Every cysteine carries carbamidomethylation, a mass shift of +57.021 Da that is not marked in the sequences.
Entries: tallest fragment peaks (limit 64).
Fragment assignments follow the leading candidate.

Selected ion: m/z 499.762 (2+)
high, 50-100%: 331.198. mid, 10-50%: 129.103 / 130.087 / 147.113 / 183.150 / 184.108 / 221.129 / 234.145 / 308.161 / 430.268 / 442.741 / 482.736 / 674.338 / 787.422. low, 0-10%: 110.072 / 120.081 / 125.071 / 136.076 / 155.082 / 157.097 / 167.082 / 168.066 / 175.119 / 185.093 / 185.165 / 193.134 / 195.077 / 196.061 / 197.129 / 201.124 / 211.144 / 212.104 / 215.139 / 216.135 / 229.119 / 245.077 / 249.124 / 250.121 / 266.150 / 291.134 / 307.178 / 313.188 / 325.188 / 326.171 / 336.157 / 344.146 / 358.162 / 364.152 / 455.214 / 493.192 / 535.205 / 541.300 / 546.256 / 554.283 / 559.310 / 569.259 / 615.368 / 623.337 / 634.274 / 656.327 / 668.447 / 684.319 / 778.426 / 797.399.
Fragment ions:
129.103: y1-H2O
130.087: y1-NH3
147.113: y1
157.097: internal PS-CO
167.082: internal PS-H2O
183.150: internal PL-CO
184.108: a2
185.093: internal PS
195.077: b2-NH3
197.129: internal VP
201.124: internal LD-CO
211.144: internal PL
212.104: b2
216.135: y2-H2O
229.119: internal LD
234.145: y2
245.077: internal DE
307.178: b3-H2O
308.161: b3-NH3
313.188: y3-H2O
325.188: b3
326.171: internal PLD
331.198: y3
344.146: internal DEV
358.162: internal LDE
430.268: y4
442.741: y8^2+
455.214: internal PLDE
541.300: y5-H2O
554.283: internal PLDEV
559.310: y5
569.259: b5
656.327: y6-H2O
674.338: y6
787.422: y7
Rank 1: NPLDEVPSK
Assignment confidence: 99%
Mods: none; Formula: C43H71N11O16; Share of listed intensity explained: 72%; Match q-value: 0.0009; Residues the ladder does not order: none

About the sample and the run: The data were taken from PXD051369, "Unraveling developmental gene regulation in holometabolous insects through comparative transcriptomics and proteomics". The material is from Bombyx mori. Sample details: material: whole animal; time: pupa, day 3 post-pupation; stage: pupa. Enzyme used for proteolysis: trypsin. Run on Orbitrap Exploris 480, fragmented with HCD.